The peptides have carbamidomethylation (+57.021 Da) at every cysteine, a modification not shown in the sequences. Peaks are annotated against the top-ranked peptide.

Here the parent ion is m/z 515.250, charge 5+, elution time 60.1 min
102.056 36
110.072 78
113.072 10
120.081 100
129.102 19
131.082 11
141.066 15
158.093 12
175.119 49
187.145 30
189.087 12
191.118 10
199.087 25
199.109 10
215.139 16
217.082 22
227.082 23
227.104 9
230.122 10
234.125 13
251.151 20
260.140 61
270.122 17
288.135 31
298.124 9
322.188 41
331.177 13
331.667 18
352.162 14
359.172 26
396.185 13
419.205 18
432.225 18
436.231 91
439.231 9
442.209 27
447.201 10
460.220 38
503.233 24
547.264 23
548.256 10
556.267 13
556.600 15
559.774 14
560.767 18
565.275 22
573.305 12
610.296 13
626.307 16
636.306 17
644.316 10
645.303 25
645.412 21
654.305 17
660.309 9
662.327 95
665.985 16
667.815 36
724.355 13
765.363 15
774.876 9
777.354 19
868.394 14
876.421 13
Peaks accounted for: 102.056 (Imm-E); 110.072 (Imm-H); 120.081 (Imm-F); 158.093 (y1-NH3); 175.119 (y1); 189.087 (internal-SE-CO); 199.109 (internal-PE-CO); 217.082 (internal-SE); 227.104 (internal-PE); 251.151 (internal-LH); 322.188 (y2); 331.667 (y5++); 352.162 (internal-HVD); 419.205 (y3-NH3); 436.231 (y3); 547.264 (y4-H2O); 556.267 (y13+++); 556.600 (y13+++ iso1); 565.275 (y4); 644.316 (y5-H2O); 645.303 (y5-NH3); 662.327 (y5); 665.985 (y16+++); 765.363 (y12++); 777.354 (y6); 876.421 (y7)
Rank 1: TFSQLSELHCDKLHVDPENFR
P(correct): 99%
Molecular formula: C112H170N32O36S | Calculated monoisotopic mass: 2571.2176 Da | Explained intensity: 53% | Cleavages seen: 10 of 20 | Protein match: Hemoglobin subunit delta (HBD, P02042) | Protein positions: 85-105 | Measured neutral mass: 2571.214 Da | Order not fixed by the main ion series: T1-L5, S6-L8, C10-H14

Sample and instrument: Sample: Homo sapiens. Sample conditions: material: liver tissue; method: LC-MS/MS, Q Exactive HF. How were the ions fragmented? By HCD.